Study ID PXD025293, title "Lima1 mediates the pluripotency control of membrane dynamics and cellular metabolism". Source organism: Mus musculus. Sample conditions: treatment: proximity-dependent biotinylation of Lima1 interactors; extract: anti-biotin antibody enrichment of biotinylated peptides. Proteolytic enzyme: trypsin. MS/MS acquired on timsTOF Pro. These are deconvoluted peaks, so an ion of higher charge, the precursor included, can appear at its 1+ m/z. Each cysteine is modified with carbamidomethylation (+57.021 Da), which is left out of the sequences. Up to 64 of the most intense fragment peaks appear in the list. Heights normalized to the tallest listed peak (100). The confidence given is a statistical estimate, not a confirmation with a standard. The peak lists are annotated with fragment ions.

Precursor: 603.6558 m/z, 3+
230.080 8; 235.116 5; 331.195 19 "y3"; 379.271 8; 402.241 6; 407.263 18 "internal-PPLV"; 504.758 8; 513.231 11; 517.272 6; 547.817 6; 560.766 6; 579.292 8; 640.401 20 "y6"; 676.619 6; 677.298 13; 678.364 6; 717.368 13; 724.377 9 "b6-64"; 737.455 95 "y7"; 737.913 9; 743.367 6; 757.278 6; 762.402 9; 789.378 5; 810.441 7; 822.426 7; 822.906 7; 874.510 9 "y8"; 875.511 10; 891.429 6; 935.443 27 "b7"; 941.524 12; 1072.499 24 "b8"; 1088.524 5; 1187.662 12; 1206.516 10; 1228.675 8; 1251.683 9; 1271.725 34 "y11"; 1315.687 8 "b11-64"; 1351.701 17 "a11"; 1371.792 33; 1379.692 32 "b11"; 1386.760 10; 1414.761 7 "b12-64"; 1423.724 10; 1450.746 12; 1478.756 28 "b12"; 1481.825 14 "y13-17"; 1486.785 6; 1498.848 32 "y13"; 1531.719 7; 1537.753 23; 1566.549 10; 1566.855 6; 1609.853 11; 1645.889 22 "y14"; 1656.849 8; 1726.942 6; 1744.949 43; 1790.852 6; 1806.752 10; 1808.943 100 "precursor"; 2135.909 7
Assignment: YM[Oxidation]QVHIFHPPLVPSK (prob. 0.99)
Modified residues: oxidation on M2
Formula: C86H129N21O20S
Mass error: +0.7 ppm
Bond coverage: 8 of 14
Protein match: Fanconi anemia group A protein homolog (Fanca, Q9JL70)
Measured neutral mass: 1807.946 Da